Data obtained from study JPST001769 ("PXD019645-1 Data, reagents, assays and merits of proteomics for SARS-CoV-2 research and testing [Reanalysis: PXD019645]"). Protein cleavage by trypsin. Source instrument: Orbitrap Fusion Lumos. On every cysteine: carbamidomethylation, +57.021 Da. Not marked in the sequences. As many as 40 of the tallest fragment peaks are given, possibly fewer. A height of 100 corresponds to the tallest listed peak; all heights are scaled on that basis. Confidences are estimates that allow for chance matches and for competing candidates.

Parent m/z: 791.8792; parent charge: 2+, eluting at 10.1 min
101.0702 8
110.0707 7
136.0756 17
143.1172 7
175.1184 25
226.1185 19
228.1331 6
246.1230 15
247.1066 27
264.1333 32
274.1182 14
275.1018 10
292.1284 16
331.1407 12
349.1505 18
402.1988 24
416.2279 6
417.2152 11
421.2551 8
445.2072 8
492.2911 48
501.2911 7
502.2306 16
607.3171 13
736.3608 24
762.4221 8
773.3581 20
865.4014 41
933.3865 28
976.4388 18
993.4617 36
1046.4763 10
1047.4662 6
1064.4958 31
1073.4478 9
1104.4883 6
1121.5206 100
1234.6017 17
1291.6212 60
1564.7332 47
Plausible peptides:
- QYGLGAQEEDAFVR 99%
Mods: none | Chemical formula: C69H103N19O24 | Monoisotopic mass: 1581.7423 Da | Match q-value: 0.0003 | Precursor neutral mass: 1581.744 Da | Residues the ladder does not order: Q1-Y2, F12-V13
Peak identities: 101.0702 a1, 136.0756 imm Y, 175.1184 y1, 228.1331 int. GLG, 264.1333 a2, 274.1182 b2-H2O, 275.1018 b2-NH3, 292.1284 b2, 331.1407 b3-H2O, 349.1505 b3, 421.2551 y3, 445.2072 b4-NH3, 492.2911 y4, 502.2306 b5-NH3, 607.3171 y5, 736.3608 y6, 865.4014 y7, 976.4388 b9, 993.4617 y8, 1047.4662 y9-NH3, 1064.4958 y9, 1073.4478 b10-H2O, 1104.4883 y10-NH3, 1121.5206 y10, 1234.6017 y11, 1291.6212 y12